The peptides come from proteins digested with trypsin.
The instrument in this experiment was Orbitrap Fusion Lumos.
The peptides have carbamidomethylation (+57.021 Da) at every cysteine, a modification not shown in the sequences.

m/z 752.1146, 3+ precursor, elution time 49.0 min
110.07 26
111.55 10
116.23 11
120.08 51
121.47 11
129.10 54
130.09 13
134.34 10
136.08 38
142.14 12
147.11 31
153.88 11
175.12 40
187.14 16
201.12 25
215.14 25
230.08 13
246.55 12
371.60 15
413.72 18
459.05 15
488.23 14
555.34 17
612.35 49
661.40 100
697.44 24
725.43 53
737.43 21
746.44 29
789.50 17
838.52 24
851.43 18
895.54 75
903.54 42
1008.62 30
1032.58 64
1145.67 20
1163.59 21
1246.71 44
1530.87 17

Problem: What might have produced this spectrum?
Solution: RLDNIILGITLENKPLYLR [very high]

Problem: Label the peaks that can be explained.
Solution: 661.40 -> y5+, 895.54 -> b8+, 1032.58 -> y8+, 725.43 -> b6+, 612.35 -> b5+, 1246.71 -> y10+, 903.54 -> y7+, 175.12 -> y1+, 136.08 -> Y immonium, 1008.62 -> b9+, 746.44 -> precursor-NH3+++, 215.14 -> int. IT, 697.44 -> a6+, 838.52 -> b7+, 1145.67 -> y9+, 789.50 -> y6+, 555.34 -> b10++, 187.14 -> int. IT-CO, 230.08 -> int. DN

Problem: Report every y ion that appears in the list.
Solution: y1, y5, y6, y7, y8, y9 and y10.

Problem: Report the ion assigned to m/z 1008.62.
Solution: For m/z 1008.62, the assignment is b9+: the first 9 residues (RLDNIILGI), charge 1+.

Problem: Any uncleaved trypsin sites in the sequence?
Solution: 1, located after R1.

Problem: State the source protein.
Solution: Formate--tetrahydrofolate ligase (fhs, A0A2D3NBK1), residues 217 to 235.